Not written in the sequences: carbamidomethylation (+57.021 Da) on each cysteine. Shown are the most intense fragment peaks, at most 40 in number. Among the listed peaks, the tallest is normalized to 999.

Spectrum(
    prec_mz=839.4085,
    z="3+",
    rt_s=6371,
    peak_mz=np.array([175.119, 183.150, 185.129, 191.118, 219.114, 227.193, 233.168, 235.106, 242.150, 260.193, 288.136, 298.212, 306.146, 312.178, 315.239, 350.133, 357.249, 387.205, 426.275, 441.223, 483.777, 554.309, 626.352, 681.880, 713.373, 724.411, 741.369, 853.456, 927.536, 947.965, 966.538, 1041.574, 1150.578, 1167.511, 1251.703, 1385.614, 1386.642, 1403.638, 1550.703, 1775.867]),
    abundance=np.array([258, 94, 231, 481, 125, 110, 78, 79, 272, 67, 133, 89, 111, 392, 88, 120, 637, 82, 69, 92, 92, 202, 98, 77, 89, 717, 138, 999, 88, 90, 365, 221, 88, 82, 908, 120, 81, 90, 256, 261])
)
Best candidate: AFSVQAHPEFSDSFIEGLIEHR (prob. 99%)
Modifications: none
Precursor mass error: -3.8 ppm
Bond coverage: 11 of 21
From protein: Glutamine amidotransferase class-I (Pden_1396, A1B1V3)
Neutral mass: 2515.204 Da
Stretches of unproven order: A1-F2, V4-H7, P8-S13, G17-L18
Labelled peaks: {"y1": 175.119, "a2": 191.118, "b2": 219.114, "b3-18": 288.136, "b3": 306.146, "y2": 312.178, "internal FSD": 350.133, "b4-18": 387.205, "y3": 441.223, "y8(2+)": 483.777, "y4": 554.309, "a7": 713.373, "y6": 724.411, "b7": 741.369, "y7": 853.456, "y16-18(2+)": 947.965, "y8": 966.538, "b13-18": 1385.614, "b13": 1403.638, "b14": 1550.703, "y15": 1775.867}

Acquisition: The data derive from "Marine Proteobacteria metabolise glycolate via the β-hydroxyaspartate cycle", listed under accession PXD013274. The sample was prepared from Paracoccus denitrificans PD1222. Sample details: strain: PD1222; material: cells; time: mid-exponential phase; extract: SDS lysate, tryptic peptides (SP3). Proteolytic enzyme: trypsin. Mass spectrometer used: Q Exactive.